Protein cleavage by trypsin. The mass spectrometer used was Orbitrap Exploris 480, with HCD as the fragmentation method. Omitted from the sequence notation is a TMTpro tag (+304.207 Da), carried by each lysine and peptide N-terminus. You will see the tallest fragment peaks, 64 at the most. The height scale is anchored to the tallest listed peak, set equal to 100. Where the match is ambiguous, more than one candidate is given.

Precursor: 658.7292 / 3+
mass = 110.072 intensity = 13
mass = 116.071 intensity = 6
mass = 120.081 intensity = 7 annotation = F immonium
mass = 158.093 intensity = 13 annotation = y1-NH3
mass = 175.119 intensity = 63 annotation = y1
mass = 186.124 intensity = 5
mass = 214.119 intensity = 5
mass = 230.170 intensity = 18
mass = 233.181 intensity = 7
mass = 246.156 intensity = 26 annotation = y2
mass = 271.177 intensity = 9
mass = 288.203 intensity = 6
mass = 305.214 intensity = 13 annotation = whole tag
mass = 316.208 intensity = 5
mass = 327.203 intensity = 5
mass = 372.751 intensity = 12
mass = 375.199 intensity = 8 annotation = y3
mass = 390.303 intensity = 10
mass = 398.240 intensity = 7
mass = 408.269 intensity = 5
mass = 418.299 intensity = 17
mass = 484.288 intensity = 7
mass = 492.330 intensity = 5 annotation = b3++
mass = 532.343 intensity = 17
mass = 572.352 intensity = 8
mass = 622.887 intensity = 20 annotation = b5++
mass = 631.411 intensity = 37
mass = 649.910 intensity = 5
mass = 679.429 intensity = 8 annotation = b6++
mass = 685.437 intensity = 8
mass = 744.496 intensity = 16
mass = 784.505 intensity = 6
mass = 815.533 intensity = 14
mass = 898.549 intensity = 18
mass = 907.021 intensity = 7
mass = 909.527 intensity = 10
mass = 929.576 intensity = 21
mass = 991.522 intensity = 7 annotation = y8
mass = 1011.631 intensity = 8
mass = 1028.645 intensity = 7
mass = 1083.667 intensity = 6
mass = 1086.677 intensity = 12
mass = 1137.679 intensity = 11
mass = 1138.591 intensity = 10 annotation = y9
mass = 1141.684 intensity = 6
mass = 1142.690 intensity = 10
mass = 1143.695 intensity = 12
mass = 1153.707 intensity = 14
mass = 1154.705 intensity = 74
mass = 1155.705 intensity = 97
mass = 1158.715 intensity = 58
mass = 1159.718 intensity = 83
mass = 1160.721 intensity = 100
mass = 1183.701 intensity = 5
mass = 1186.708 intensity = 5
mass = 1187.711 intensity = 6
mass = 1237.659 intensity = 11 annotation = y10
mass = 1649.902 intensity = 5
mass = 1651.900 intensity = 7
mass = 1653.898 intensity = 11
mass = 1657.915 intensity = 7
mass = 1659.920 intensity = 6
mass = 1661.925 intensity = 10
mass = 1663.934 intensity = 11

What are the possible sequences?
KVFFNILEEAR, almost certain
Further peaks fit a co-eluting peptide: LNVLANVIR (2+), giving y2 288.203, b2 532.343, y5 572.352, b3 631.411, y6 685.437, b4 744.496, y7 784.505, b5 815.533, y8 898.549, b6 929.576, b7 1028.645